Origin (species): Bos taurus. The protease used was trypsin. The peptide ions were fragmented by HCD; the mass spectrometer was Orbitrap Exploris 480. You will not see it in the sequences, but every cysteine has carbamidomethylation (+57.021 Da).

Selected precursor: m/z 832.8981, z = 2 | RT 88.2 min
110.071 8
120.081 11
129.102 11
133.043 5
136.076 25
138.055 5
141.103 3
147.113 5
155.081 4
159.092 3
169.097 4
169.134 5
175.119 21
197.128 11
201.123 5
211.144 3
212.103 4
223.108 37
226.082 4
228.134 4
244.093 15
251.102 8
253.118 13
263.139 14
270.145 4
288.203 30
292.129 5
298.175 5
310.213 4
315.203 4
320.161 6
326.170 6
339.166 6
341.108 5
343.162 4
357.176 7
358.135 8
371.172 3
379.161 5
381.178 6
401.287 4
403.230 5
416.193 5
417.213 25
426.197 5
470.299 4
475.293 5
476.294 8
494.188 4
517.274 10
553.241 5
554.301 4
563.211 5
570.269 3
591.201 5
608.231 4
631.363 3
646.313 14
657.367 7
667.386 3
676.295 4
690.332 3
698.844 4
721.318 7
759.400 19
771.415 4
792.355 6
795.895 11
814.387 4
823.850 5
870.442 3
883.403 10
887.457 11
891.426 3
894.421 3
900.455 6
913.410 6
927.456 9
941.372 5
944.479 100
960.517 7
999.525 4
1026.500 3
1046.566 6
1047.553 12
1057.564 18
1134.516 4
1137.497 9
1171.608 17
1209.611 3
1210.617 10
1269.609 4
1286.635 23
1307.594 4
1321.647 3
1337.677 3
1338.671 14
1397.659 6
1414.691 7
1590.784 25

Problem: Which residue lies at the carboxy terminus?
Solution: Arginine, symbol R.

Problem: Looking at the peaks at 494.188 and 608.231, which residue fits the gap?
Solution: The peaks are 114.043 apart, matching asparagine (N) with residue mass 114.043.

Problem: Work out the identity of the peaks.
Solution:
136.076,Y immonium
175.119,y1
223.108,a2
228.134,internal-NI
244.093,internal-QD
251.102,b2
288.203,y2
292.129,internal-YQ
339.166,internal-LEN-H2O
343.162,internal-DNI
357.176,internal-LEN
358.135,internal-QDN
379.161,b3
403.230,y3
494.188,b4
517.274,y4
591.201,b5-NH3
608.231,b5
646.313,y5
698.844,y12-H2O++
721.318,b6
759.400,y6
887.457,y7
927.456,y8-NH3
944.479,y8
1057.564,y9
1171.608,y10
1269.609,y11-NH3
1286.635,y11
1397.659,y12-NH3
1414.691,y12

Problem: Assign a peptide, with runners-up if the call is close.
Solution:
- SYQDNIGQLENDLR (confidence 99%)

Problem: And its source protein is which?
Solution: Alpha-internexin (INA, Q08DH7), residues 353 to 366.

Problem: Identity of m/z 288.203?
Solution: The identity of the m/z 288.203 peak is y2: the last 2 residues (LR), charge 1+.